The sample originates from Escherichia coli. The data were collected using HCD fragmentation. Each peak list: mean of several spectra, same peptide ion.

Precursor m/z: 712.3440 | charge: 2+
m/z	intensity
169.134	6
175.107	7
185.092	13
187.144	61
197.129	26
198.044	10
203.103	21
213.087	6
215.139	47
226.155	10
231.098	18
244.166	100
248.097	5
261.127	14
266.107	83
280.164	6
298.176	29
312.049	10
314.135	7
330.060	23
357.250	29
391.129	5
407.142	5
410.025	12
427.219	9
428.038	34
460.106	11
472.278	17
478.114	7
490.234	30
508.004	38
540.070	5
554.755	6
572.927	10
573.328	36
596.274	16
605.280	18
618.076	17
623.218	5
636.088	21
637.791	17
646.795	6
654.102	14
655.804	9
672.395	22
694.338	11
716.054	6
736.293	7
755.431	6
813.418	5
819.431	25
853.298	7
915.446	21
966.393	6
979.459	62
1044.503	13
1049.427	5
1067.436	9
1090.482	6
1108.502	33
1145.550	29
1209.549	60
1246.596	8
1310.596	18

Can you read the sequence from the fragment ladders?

The precursor is at m/z 712.3440, its charge is 2+, and its neutral mass is 1422.673 Da.

Stepping through the y ions from the C-terminus, beginning from water plus a proton (19.018):
y2 244.166: +225.148 = a gap that may be K + P (this step gives no order)
y3 357.250: +113.084 = L/I
y4 472.278: +115.028 = D
y5 573.328: +101.050 = T
y6 672.395: +99.067 = V
y7 819.431: +147.036 = M(+15.99)
y? 979.459: +160.028 = a gap that may be C + G (this step gives no order)
y? 1108.502: +129.043 = E
y? 1209.549: +101.047 = T
y? 1310.596: +101.047 = T
Gap from the last y ion to MH+: 113.08 = L/I

From the N-terminus, the b series, with one proton (1.007) as its origin:
b2 215.139: +214.132 = a gap that may be L/I + T (this step gives no order)
b? 1067.436: +852.297 = residues not identified by this step
From the last b ion to the whole peptide (MH+, less water): 338.23 = residues not identified by this step

The steps fix LTTE(160.028 Da)M[Oxidation]VTDL(225.148 Da), where a mass stands for residues that they leave open. Read L as L or I.

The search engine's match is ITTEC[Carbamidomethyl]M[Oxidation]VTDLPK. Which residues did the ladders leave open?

- C[Carbamidomethyl]: calculated 160.031, observed 160.028
- PK: calculated 225.148, observed 225.148
The whole peptide comes to 1422.673 Da, against 1422.673 measured.

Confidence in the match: high, 99%
Interpreted peaks:
internal TT-CO 175.107
internal TT-H2O 185.092
a2+ 187.144
b2-H2O+ 197.129
internal TT 203.103
internal TE-H2O 213.087
b2+ 215.139
y2-H2O+ 226.155
internal TE 231.098
y2+ 244.166
b3-H2O+ 298.176
y3+ 357.250
internal TEC[Carbamidomethyl] 391.129
internal C[Carbamidomethyl]M[Oxidation]V 407.142
b4-H2O+ 427.219
y4+ 472.278
y8++ 490.234
y9++ 554.755
y5+ 573.328
y10-H2O++ 596.274
y11-H2O++ 646.795
y11++ 655.804
y6+ 672.395
y7-CH4SO+ 755.431
y7+ 819.431
y8+ 979.459
y9-CH4SO+ 1044.503
b9-H2O+ 1049.427
b9+ 1067.436
y9-H2O+ 1090.482
y9+ 1108.502
y10-CH4SO+ 1145.550
y10+ 1209.549
y11-CH4SO+ 1246.596
y11+ 1310.596